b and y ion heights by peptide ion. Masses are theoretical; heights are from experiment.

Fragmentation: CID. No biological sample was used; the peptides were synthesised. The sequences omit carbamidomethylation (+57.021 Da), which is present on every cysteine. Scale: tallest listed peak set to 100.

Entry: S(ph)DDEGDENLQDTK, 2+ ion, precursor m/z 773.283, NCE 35
m/z=248.160 | y=26 | annotation=y2
m/z=283.033 | y=5 | annotation=b2
m/z=363.187 | y=60 | annotation=y3
m/z=398.060 | y=10 | annotation=b3
m/z=491.246 | y=74 | annotation=y4
m/z=510.236 | y=1 | annotation=y9 2+
m/z=527.102 | y=17 | annotation=b4
m/z=574.757 | y=21 | annotation=y10 2+
m/z=584.124 | y=5 | annotation=b5
m/z=604.330 | y=42 | annotation=y5
m/z=632.270 | y=27 | annotation=y11 2+
m/z=689.784 | y=4 | annotation=y12 2+
m/z=699.151 | y=14 | annotation=b6
m/z=718.373 | y=65 | annotation=y6
m/z=828.193 | y=9 | annotation=b7
m/z=847.416 | y=41 | annotation=y7
m/z=942.236 | y=10 | annotation=b8
m/z=962.443 | y=25 | annotation=y8
m/z=1019.464 | y=100 | annotation=y9
m/z=1055.320 | y=24 | annotation=b9
m/z=1148.507 | y=30 | annotation=y10
m/z=1183.379 | y=24 | annotation=b10
m/z=1263.534 | y=6 | annotation=y11
m/z=1298.406 | y=19 | annotation=b11
m/z=1399.453 | y=6 | annotation=b12

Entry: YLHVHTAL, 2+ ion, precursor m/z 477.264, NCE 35
m/z=203.139 | y=5 | annotation=y2
m/z=277.155 | y=9 | annotation=b2
m/z=304.187 | y=3 | annotation=y3
m/z=339.190 | y=36 | annotation=y6 2+
m/z=376.198 | y=26 | annotation=b6 2+
m/z=395.732 | y=5 | annotation=y7 2+
m/z=411.716 | y=100 | annotation=b7 2+
m/z=414.214 | y=12 | annotation=b3
m/z=441.246 | y=11 | annotation=y4
m/z=513.282 | y=3 | annotation=b4
m/z=540.314 | y=10 | annotation=y5
m/z=650.341 | y=11 | annotation=b5
m/z=677.373 | y=31 | annotation=y6
m/z=751.389 | y=7 | annotation=b6
m/z=822.426 | y=7 | annotation=b7

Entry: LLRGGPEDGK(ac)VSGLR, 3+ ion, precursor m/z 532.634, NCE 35
m/z=175.119 | y=5 | annotation=y1
m/z=227.175 | y=2 | annotation=b2
m/z=266.166 | y=6 | annotation=y5 2+
m/z=288.203 | y=4 | annotation=y2
m/z=345.224 | y=22 | annotation=y3
m/z=351.219 | y=5 | annotation=y6 2+
m/z=362.211 | y=3 | annotation=b7 2+
m/z=379.730 | y=7 | annotation=y7 2+
m/z=383.277 | y=3 | annotation=b3
m/z=419.725 | y=9 | annotation=b8 2+
m/z=432.257 | y=100 | annotation=y4
m/z=437.243 | y=5 | annotation=y8 2+
m/z=440.298 | y=3 | annotation=b4
m/z=448.235 | y=5 | annotation=b9 2+
m/z=497.319 | y=7 | annotation=b5
m/z=501.764 | y=1 | annotation=y9 2+
m/z=531.325 | y=1 | annotation=y5
m/z=550.291 | y=3 | annotation=y10 2+
m/z=582.822 | y=67 | annotation=b11 2+
m/z=594.372 | y=1 | annotation=b6
m/z=607.312 | y=2 | annotation=y12 2+
m/z=626.338 | y=21 | annotation=b12 2+
m/z=654.849 | y=3 | annotation=b13 2+
m/z=685.363 | y=6 | annotation=y13 2+
m/z=701.430 | y=5 | annotation=y6
m/z=711.391 | y=6 | annotation=b14 2+
m/z=723.415 | y=9 | annotation=b7
m/z=741.905 | y=7 | annotation=y14 2+
m/z=758.452 | y=4 | annotation=y7
m/z=838.442 | y=8 | annotation=b8
m/z=873.479 | y=2 | annotation=y8
m/z=895.463 | y=4 | annotation=b9
m/z=1065.569 | y=4 | annotation=b10

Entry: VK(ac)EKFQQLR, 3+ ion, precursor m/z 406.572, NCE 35
m/z=175.119 | y=3 | annotation=y1
m/z=270.181 | y=24 | annotation=b2
m/z=272.664 | y=1 | annotation=y4 2+
m/z=288.203 | y=5 | annotation=y2
m/z=337.697 | y=4 | annotation=b5 2+
m/z=346.198 | y=3 | annotation=y5 2+
m/z=399.224 | y=4 | annotation=b3
m/z=410.245 | y=1 | annotation=y6 2+
m/z=416.262 | y=13 | annotation=y3
m/z=465.756 | y=64 | annotation=b7 2+
m/z=474.767 | y=100 | annotation=y7 2+
m/z=522.298 | y=1 | annotation=b8 2+
m/z=527.319 | y=3 | annotation=b4
m/z=544.320 | y=12 | annotation=y4
m/z=559.819 | y=80 | annotation=y8 2+
m/z=674.387 | y=2 | annotation=b5
m/z=691.389 | y=11 | annotation=y5

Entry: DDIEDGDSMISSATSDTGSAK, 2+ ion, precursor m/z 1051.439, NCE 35
m/z=344.145 | y=1 | annotation=b3
m/z=362.203 | y=1 | annotation=y4
m/z=463.251 | y=3 | annotation=y5
m/z=473.188 | y=3 | annotation=b4
m/z=506.233 | y=2 | annotation=y11 2+
m/z=578.278 | y=5 | annotation=y6
m/z=588.215 | y=2 | annotation=b5
m/z=645.236 | y=2 | annotation=b6
m/z=665.310 | y=12 | annotation=y7
m/z=671.811 | y=1 | annotation=y14 2+
m/z=729.325 | y=2 | annotation=y15 2+
m/z=760.263 | y=9 | annotation=b7
m/z=766.358 | y=26 | annotation=y8
m/z=815.349 | y=2 | annotation=y17 2+
m/z=837.395 | y=16 | annotation=y9
m/z=847.295 | y=10 | annotation=b8
m/z=879.870 | y=8 | annotation=y18 2+
m/z=924.427 | y=31 | annotation=y10
m/z=936.412 | y=9 | annotation=y19 2+
m/z=978.336 | y=23 | annotation=b9
m/z=993.926 | y=7 | annotation=y20 2+
m/z=1011.459 | y=100 | annotation=y11
m/z=1091.420 | y=35 | annotation=b10
m/z=1124.543 | y=37 | annotation=y12
m/z=1178.452 | y=12 | annotation=b11
m/z=1255.583 | y=13 | annotation=y13
m/z=1265.484 | y=5 | annotation=b12
m/z=1336.521 | y=9 | annotation=b13
m/z=1342.615 | y=14 | annotation=y14
m/z=1437.569 | y=5 | annotation=b14
m/z=1457.642 | y=3 | annotation=y15
m/z=1514.664 | y=9 | annotation=y16
m/z=1524.601 | y=3 | annotation=b15
m/z=1629.691 | y=8 | annotation=y17
m/z=1639.628 | y=3 | annotation=b16
m/z=1740.675 | y=3 | annotation=b17
m/z=1758.733 | y=2 | annotation=y18
m/z=1955.766 | y=2 | annotation=b20

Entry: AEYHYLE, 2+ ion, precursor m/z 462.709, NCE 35
m/z=148.060 | y=27 | annotation=y1
m/z=201.087 | y=20 | annotation=b2
m/z=261.145 | y=5 | annotation=y2
m/z=332.640 | y=1 | annotation=b5 2+
m/z=389.182 | y=15 | annotation=b6 2+
m/z=424.208 | y=4 | annotation=y3
m/z=427.190 | y=3 | annotation=y6 2+
m/z=501.209 | y=5 | annotation=b4
m/z=561.267 | y=4 | annotation=y4
m/z=664.273 | y=8 | annotation=b5
m/z=724.330 | y=53 | annotation=y5
m/z=777.357 | y=100 | annotation=b6
m/z=853.373 | y=2 | annotation=y6

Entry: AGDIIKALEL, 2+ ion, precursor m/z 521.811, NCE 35
m/z=244.093 | y=23 | annotation=b3
m/z=261.145 | y=24 | annotation=y2
m/z=357.177 | y=31 | annotation=b4
m/z=374.229 | y=4 | annotation=y3
m/z=391.742 | y=2 | annotation=b8 2+
m/z=400.268 | y=2 | annotation=y7 2+
m/z=445.266 | y=9 | annotation=y4
m/z=456.263 | y=68 | annotation=b9 2+
m/z=457.781 | y=4 | annotation=y8 2+
m/z=470.261 | y=47 | annotation=b5
m/z=486.292 | y=3 | annotation=y9 2+
m/z=573.361 | y=49 | annotation=y5
m/z=598.356 | y=9 | annotation=b6
m/z=669.393 | y=7 | annotation=b7
m/z=686.445 | y=74 | annotation=y6
m/z=782.477 | y=84 | annotation=b8
m/z=799.529 | y=10 | annotation=y7
m/z=911.520 | y=100 | annotation=b9
m/z=914.556 | y=4 | annotation=y8

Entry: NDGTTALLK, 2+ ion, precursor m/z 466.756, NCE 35
m/z=147.113 | y=8 | annotation=y1
m/z=230.077 | y=41 | annotation=b2
m/z=260.197 | y=14 | annotation=y2
m/z=287.099 | y=4 | annotation=b3
m/z=373.281 | y=6 | annotation=y3
m/z=388.146 | y=12 | annotation=b4
m/z=409.735 | y=2 | annotation=y8 2+
m/z=444.318 | y=6 | annotation=y4
m/z=545.366 | y=27 | annotation=y5
m/z=646.413 | y=12 | annotation=y6
m/z=673.315 | y=14 | annotation=b7
m/z=703.435 | y=100 | annotation=y7
m/z=786.399 | y=6 | annotation=b8
m/z=818.462 | y=18 | annotation=y8

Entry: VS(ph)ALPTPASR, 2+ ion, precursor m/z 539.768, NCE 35
m/z=175.119 | y=2 | annotation=y1
m/z=262.151 | y=1 | annotation=y2
m/z=267.074 | y=2 | annotation=b2
m/z=314.674 | y=2 | annotation=y6 2+
m/z=338.111 | y=4 | annotation=b3
m/z=430.241 | y=9 | annotation=y4
m/z=451.195 | y=46 | annotation=b4
m/z=531.289 | y=9 | annotation=y5
m/z=628.341 | y=100 | annotation=y6
m/z=649.296 | y=3 | annotation=b6
m/z=741.425 | y=3 | annotation=y7
m/z=812.462 | y=2 | annotation=y8